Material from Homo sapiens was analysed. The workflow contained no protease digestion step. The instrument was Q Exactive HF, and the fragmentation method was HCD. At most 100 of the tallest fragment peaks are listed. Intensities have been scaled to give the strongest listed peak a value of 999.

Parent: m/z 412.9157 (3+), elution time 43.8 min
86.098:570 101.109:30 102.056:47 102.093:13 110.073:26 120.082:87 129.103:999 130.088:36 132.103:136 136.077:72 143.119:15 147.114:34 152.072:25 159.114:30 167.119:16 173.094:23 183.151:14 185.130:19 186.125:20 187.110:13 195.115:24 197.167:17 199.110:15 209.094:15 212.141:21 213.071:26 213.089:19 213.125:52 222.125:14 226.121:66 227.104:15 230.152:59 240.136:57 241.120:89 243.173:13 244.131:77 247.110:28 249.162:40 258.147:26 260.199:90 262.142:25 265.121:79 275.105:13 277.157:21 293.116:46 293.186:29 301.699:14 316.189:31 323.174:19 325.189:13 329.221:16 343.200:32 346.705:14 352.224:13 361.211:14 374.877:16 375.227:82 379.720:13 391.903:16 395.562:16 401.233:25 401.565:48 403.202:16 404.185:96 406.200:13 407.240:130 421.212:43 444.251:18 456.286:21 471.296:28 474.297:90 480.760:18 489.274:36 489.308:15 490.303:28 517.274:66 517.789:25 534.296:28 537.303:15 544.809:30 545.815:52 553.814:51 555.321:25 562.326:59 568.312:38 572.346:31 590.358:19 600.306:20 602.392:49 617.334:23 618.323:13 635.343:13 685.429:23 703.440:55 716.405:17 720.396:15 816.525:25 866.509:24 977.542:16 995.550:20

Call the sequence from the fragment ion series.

With m/z 412.9157 and charge 3+, the precursor has a neutral mass of 1235.725 Da.

y series, read from the C-terminus, beginning at water plus a proton (19.018):
y1 132.103: +113.085 = L/I
y2 260.199: +128.096 = K
y3 375.227: +115.028 = D
y4 474.297: +99.070 = V
y5 602.392: +128.095 = K
y6 703.440: +101.048 = T
y7 816.525: +113.085 = L/I
MH+ minus the last y ion: 420.21 = a stretch of undetermined residues

b-ion ladder, read starting at the N-terminus, from a single proton (1.007):
b2 258.147: +257.140 = a mass that would fit E + K, or R + T
b3 421.212: +163.065 = Y
b4 534.296: +113.084 = L/I
b5 635.343: +101.047 = T
b(n) 977.542: +342.199 = a mass that would fit R + W
Remaining mass between the last b ion and MH+ - H2O: 241.18 = a mass that would fit K + L/I

Sequence with mass gaps: [257.140]YLTKVDKL. L stands for leucine or isoleucine, which have the same mass.

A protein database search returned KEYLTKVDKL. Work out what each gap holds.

KE weighs 257.138, for the gap of 257.140.
Whole peptide: calculated 1235.713 Da, measured 1235.725.

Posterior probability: 99%
Matched peaks: 86.098 imm L/I, 101.109 a1+, 102.056 imm E, 132.103 y1+, 136.077 imm Y, 230.152 a2+, 240.136 b2-H2O+, 241.120 b2-NH3+, 243.173 y2-NH3+, 244.131 int DK, 249.162 int YL-CO, 258.147 b2+, 260.199 y2+, 265.121 int EY-CO, 275.105 int EY-H2O, 277.157 int YL, 293.116 int EY, 293.186 y5-NH3++, 301.699 y5++, 329.221 int TKV, 343.200 int KVD, 352.224 y6++, 375.227 y3+, 403.202 b3-H2O+, 404.185 b3-NH3+, 406.200 int EYL, 407.240 prec-NH3+++, 421.212 b3+, 444.251 int TKVD, 456.286 y4-H2O+, 471.296 int KVDK, 474.297 y4+, 480.760 b8-NH3++, 489.274 b8++, 490.303 y8++, 517.274 b4-NH3+, 534.296 b4+, 544.809 b9-NH3++, 545.815 y9-H2O++, 602.392 y5+, 617.334 b5-H2O+, 618.323 b5-NH3+, 635.343 b5+, 685.429 y6-H2O+, 703.440 y6+, 816.525 y7+, 977.542 b8+